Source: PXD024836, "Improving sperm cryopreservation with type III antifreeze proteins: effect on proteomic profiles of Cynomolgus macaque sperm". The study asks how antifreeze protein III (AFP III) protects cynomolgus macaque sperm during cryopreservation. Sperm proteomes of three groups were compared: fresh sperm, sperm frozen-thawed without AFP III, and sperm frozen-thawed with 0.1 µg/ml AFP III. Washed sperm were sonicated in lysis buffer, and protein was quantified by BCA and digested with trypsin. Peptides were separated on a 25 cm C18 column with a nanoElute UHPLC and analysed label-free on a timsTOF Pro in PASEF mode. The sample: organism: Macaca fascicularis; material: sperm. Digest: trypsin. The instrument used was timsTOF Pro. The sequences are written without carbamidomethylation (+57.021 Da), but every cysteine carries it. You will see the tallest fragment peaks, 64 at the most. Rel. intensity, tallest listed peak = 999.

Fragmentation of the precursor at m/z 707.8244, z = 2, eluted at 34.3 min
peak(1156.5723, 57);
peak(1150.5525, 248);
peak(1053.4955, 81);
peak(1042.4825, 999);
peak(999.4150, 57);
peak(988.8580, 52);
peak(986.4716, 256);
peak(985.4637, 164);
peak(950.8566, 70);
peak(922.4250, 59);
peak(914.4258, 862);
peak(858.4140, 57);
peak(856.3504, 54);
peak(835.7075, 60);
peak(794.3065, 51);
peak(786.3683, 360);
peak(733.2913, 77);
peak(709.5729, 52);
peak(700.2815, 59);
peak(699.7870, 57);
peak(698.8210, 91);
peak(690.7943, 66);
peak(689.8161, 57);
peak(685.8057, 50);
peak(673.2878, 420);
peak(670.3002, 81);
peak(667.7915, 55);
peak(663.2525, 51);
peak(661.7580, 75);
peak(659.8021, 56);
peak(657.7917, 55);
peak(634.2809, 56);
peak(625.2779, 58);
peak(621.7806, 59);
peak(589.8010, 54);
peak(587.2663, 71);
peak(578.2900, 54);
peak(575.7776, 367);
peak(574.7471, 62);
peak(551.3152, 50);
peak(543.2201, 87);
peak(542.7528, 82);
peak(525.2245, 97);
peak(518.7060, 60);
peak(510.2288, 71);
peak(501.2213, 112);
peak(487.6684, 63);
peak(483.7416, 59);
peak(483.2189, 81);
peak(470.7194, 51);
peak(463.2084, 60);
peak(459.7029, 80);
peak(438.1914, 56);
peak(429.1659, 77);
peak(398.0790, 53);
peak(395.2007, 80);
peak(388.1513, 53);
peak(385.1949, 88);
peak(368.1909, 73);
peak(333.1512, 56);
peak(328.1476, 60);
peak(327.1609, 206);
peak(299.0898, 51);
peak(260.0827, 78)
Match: GDSIGAGALYDYGR
Assignment confidence: firm, 99%
Not ruled out: n/a
PTMs: none
Elemental formula: C61H91N17O22
Monoisotopic mass: 1413.6525 Da
Intensity explained: 46%
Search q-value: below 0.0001
Measured neutral mass: 1413.634 Da
Stretches of unproven order: G1-S3, G7-A8, Y12-R14
Fragment assignments: y10 1042.4825 | y8 914.4258 | y5 673.2878 | y6 786.3683 | y9 985.4637 | b6 501.2213 | parent-H2O²⁺ 698.8210 | y13-H2O²⁺ 670.3002 | b6-H2O 483.2189 | y3 395.2007 | b3 260.0827 | y4 510.2288 | y11²⁺ 578.2900